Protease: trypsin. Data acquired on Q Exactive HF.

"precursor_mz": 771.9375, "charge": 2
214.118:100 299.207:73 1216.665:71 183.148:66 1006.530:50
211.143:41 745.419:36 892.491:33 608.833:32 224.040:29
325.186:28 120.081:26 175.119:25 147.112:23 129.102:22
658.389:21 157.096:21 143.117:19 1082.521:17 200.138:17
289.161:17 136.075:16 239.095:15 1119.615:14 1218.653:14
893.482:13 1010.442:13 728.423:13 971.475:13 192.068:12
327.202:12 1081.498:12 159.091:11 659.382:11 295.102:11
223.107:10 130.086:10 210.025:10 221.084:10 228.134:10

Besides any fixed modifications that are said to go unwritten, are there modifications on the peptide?
Negative.

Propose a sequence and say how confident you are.
VGGLPLNFSGQNLVK
Confidence in the match: near certain, 99%

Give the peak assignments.
Imm-F 120.08
a(2) 129.10
y(1)-NH3 130.09
y(1) 147.11
b(2) 157.10
int. LP-CO 183.15
int. LN-CO 200.14
int. LP 211.14
b(3) 214.12
int. LN 228.13
a(4) 299.21
int. PLN 325.19
b(4) 327.20
y(11)++ 608.83
y(6) 658.39
y(7) 745.42
y(8) 892.49
y(9) 1006.53
y(10) 1119.62
y(11) 1216.67

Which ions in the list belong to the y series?
y1, y6, y7, y8, y9, y10 and y11.

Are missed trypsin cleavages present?
No site was missed.